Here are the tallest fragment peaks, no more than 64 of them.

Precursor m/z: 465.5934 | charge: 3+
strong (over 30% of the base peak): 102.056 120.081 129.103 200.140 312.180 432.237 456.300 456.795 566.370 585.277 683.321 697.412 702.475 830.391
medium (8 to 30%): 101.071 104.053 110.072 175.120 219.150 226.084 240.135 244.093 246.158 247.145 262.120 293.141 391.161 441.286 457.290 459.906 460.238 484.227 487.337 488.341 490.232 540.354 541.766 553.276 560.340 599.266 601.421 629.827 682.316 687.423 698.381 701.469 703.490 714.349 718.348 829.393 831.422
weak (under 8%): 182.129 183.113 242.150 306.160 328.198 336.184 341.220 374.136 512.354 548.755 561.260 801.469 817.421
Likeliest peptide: AGIKPVMITGDHR
Assignment confidence: 0.99
Could also be: none
Modifications: none
Mass error: +6.0 ppm
Matched intensity: 24%
Cleavages seen: 7 of 12
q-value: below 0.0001
From protein: P-type Ca(2+) transporter (DEACI_0138, A0A8S0W547)
Residues: 580-592
Taxon: Acididesulfobacillus acetoxydans
Observed mass: 1393.758 Da
Matched peaks: {"585.277": "y5", "312.180": "y2", "697.412": "b7", "566.370": "b6", "175.120": "y1", "110.072": "imm(H)", "484.227": "y4", "104.053": "imm(M)", "293.141": "y5^2", "101.071": "a2", "829.393": "y7", "242.150": "b3"}

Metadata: Sample origin: Acididesulfobacillus acetoxydans. Conditions of this sample: strain: DSM 29876; material: cells; medium: anoxic basal medium with glycerol and yeast extract; time: mid-exponential phase; treatment: sulfate as electron acceptor (20 mM sulfate). The proteins were cleaved with trypsin. Peptides were fragmented with HCD and the spectra were recorded on Orbitrap Exploris 480.